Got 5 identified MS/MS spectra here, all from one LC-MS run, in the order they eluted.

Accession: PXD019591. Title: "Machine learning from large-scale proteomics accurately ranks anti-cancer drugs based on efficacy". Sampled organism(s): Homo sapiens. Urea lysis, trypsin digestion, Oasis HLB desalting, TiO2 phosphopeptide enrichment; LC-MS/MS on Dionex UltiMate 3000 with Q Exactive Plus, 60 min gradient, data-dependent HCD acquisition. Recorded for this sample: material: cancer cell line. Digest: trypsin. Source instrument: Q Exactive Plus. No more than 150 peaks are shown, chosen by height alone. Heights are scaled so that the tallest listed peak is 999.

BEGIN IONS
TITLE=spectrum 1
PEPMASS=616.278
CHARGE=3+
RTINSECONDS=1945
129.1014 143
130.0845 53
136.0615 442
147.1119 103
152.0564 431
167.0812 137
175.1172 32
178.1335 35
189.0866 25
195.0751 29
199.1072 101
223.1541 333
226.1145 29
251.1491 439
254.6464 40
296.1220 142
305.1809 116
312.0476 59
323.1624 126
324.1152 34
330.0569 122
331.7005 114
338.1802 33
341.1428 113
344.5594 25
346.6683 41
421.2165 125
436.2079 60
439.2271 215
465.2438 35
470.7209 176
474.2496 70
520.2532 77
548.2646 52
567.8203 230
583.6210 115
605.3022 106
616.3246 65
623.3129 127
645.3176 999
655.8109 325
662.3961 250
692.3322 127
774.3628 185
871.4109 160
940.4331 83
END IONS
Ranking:
- HLSTPSSVS[+79.9663]PEPQDSAK | 0.98
PTMs: phosphorylation on S9 | Formula: C74H120N21O32P | Calculated mass: 1845.8146 Da | Cleavages seen: 10 of 16 | Species: Homo sapiens | Measured neutral mass: 1845.812 Da | Order not shown by the fragments: H1-L2, P5-S6, S7-S9, Q13-D14, S15-A16
Assigned peaks: 147.1119 = y1; 305.1809 = y3; 548.2646 = y5; 645.3176 = y6; 323.1624 = y6 2+; 774.3628 = y7; 871.4109 = y8; 436.2079 = y8 2+; 251.1491 = b2; 338.1802 = b3; 439.2271 = b4; 623.3129 = b6; 129.1014 = y1-H2O; 130.0845 = y1-NH3; 940.4331 = y9-H3PO4; 470.7209 = y9-H3PO4 2+; 520.2532 = y10-H3PO4 2+; 655.8109 = y13-H3PO4 2+; 421.2165 = b4-H2O; 605.3022 = b6-H2O; 692.3322 = b7-H2O; 346.6683 = b7-H2O 2+; 223.1541 = a2; 583.6210 = prec-H3PO4 3+; 189.0866 = int. ST; 199.1072 = int. TP; 341.1428 = int. PQD

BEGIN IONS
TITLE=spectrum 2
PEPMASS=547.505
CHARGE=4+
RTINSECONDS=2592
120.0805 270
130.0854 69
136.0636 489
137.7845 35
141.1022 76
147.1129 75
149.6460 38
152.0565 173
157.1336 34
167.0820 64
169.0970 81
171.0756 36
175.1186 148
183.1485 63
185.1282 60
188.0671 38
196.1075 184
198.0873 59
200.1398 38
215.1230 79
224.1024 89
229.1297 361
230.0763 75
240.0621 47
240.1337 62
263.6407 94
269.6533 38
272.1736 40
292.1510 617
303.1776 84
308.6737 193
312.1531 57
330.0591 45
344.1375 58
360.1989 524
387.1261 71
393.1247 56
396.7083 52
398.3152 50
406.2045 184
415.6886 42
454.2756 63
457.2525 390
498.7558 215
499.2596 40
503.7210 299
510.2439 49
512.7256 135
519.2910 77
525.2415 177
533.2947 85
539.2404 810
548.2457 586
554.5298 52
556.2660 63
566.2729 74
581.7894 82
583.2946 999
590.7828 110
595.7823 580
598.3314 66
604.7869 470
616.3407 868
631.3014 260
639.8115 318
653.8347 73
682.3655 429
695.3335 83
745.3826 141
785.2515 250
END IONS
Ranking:
- ESLFHSEHGALAQVGS[+79.9663]PGAGR | 0.98
PTMs: phosphorylation on S16 | Formula: C90H140N29O33P | Calculated mass: 2185.9906 Da | Cleavages seen: 8 of 20 | Species: Homo sapiens | Measured neutral mass: 2185.991 Da | Order not shown by the fragments: E1-H5, S6-E7, H8-G9, A10-L11, A12-S16, A19-G20
Assigned peaks: 175.1186 = y1; 303.1776 = y3; 360.1989 = y4; 457.2525 = y5; 229.1297 = y5 2+; 525.2415 = y16 3+; 415.6886 = b7 2+; 512.7256 = b9 2+; 604.7869 = b11 2+; 263.6407 = y6-H3PO4 2+; 583.2946 = y7-H3PO4; 292.1510 = y7-H3PO4 2+; 682.3655 = y8-H3PO4; 533.2947 = y12-H3PO4 2+; 312.1531 = b3-H2O; 503.7210 = b9-H2O 2+; 539.2404 = b10-H2O 2+; 595.7823 = b11-H2O 2+; 631.3014 = b12-H2O 2+; 695.3335 = b13-H2O 2+; 157.1336 = int. AL-CO; 185.1282 = int. AL; 120.0805 = imm. F

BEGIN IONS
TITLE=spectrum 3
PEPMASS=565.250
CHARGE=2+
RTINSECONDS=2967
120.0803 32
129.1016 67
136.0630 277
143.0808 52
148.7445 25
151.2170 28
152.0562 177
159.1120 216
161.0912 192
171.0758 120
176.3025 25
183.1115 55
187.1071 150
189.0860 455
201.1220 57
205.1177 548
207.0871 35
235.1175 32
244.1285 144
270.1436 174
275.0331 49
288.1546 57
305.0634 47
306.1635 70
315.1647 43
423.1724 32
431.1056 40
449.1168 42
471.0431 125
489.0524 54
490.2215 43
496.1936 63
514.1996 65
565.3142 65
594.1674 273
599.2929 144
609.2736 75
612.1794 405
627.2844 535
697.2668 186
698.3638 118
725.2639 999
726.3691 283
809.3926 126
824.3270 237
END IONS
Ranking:
- HS[+79.9663]GSYLVTSV | 0.99
PTMs: phosphorylation on S2 | Formula: C46H73N12O19P | Calculated mass: 1128.4853 Da | Cleavages seen: 6 of 9 | Species: Homo sapiens | Measured neutral mass: 1128.485 Da | Order not shown by the fragments: H1-S2, G3-S4, S9-V10
Assigned peaks: 205.1177 = y2; 306.1635 = y3; 305.0634 = b2; 449.1168 = b4; 612.1794 = b5; 725.2639 = b6; 824.3270 = b7; 187.1071 = y2-H2O; 288.1546 = y3-H2O; 207.0871 = b2-H3PO4; 431.1056 = b4-H2O; 514.1996 = b5-H3PO4; 594.1674 = b5-H2O; 627.2844 = b6-H3PO4; 697.2668 = a6; 161.0912 = int. TS-CO; 171.0758 = int. TS-H2O; 183.1115 = int. VT-H2O; 189.0860 = int. TS; 201.1220 = int. VT

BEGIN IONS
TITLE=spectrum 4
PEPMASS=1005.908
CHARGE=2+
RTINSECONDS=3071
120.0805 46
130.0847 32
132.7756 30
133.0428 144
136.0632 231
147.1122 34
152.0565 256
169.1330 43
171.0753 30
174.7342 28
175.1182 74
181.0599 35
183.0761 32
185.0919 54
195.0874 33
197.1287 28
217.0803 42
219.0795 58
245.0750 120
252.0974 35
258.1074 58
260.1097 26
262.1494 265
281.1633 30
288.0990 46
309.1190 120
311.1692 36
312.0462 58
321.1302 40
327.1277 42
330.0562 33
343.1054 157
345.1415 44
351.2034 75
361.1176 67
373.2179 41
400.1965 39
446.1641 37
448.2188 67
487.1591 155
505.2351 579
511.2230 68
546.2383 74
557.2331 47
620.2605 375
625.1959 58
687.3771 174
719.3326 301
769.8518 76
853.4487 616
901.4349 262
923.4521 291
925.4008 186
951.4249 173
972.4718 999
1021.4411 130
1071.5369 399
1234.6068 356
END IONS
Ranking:
- EAC[+57.0215]GSSSYVAS[+79.9663]IVDGGESR | 0.99
PTMs: carbamidomethylation on C3 and phosphorylation on S11 | Formula: C77H124N23O36PS | Calculated mass: 2009.8038 Da | Cleavages seen: 7 of 18 | Measured neutral mass: 2009.801 Da | Order not shown by the fragments: E1-C3, G4-I12, G16-E17
Assigned peaks: 175.1182 = y1; 262.1494 = y2; 448.2188 = y4; 505.2351 = y5; 620.2605 = y6; 719.3326 = y7; 361.1176 = b3; 901.4349 = y9-H3PO4; 972.4718 = y10-H3PO4; 1071.5369 = y11-H3PO4; 1234.6068 = y12-H3PO4; 183.0761 = b2-H2O; 343.1054 = b3-H2O; 487.1591 = b5-H2O; 217.0803 = int. ES; 133.0428 = imm. C(cam)

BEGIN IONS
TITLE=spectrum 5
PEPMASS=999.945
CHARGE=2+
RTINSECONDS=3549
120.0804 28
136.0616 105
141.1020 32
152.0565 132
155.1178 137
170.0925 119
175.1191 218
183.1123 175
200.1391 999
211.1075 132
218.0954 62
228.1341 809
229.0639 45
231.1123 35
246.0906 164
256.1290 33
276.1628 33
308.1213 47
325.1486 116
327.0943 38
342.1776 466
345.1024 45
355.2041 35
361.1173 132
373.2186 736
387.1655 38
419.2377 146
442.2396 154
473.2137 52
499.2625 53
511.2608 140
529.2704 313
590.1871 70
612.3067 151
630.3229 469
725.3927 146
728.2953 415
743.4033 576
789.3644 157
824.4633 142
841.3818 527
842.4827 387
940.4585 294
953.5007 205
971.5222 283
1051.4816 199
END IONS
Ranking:
- NINMDNDLEVLTSS[+79.9663]PTR | 0.98
PTMs: phosphorylation on S14 | Formula: C78H132N23O34PS | Calculated mass: 1997.8765 Da | Cleavages seen: 9 of 16 | Species: Homo sapiens | Measured neutral mass: 1997.875 Da | Order not shown by the fragments: N1-I2, D5-E9, T12-S14
Assigned peaks: 175.1191 = y1; 276.1628 = y2; 373.2186 = y3; 728.2953 = y6; 841.3818 = y7; 940.4585 = y8; 228.1341 = b2; 342.1776 = b3; 473.2137 = b4; 355.2041 = y3-H2O; 442.2396 = y4-H3PO4; 529.2704 = y5-H3PO4; 630.3229 = y6-H3PO4; 743.4033 = y7-H3PO4; 842.4827 = y8-H3PO4; 971.5222 = y9-H3PO4; 1051.4816 = y9-H2O; 211.1075 = b2-NH3; 325.1486 = b3-NH3; 200.1391 = a2; 218.0954 = int. NM-CO; 246.0906 = int. NM; 345.1024 = int. DND; 361.1173 = int. NMD